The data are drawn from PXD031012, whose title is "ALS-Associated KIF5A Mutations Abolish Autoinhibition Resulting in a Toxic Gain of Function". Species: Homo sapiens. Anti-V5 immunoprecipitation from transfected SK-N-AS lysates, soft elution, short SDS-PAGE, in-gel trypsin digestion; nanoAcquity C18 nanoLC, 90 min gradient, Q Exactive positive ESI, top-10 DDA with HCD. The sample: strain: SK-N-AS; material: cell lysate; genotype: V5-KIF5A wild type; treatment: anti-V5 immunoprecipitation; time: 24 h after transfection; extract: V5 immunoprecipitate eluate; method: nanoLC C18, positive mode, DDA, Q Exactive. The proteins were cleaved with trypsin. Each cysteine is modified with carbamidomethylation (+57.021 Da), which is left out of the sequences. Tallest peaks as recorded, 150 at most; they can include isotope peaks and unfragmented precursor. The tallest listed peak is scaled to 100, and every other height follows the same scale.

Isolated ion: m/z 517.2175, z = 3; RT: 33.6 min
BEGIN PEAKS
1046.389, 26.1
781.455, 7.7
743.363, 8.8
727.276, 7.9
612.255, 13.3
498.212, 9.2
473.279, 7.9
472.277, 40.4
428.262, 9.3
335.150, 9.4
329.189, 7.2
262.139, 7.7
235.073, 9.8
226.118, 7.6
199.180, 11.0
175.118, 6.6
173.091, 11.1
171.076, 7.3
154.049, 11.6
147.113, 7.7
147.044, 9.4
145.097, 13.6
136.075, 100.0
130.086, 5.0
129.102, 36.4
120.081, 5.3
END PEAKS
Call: YPDKGFDDNYCR
Est. probability: 99%
Theoretical neutral mass: 1548.6303 Da
Mass error: +0.2 ppm
Backbone bonds with an ion: 6 of 11
Protein's organism: Homo sapiens
Residues the ladder does not order: Y1-K4, G5-D7
Ions assigned: immonium F at 120.08 | immonium Y at 136.08 | y1 at 175.12 | y2 at 335.15 | y3 at 498.21 | y4 at 612.26 | y5 at 727.28 | y8 at 1046.39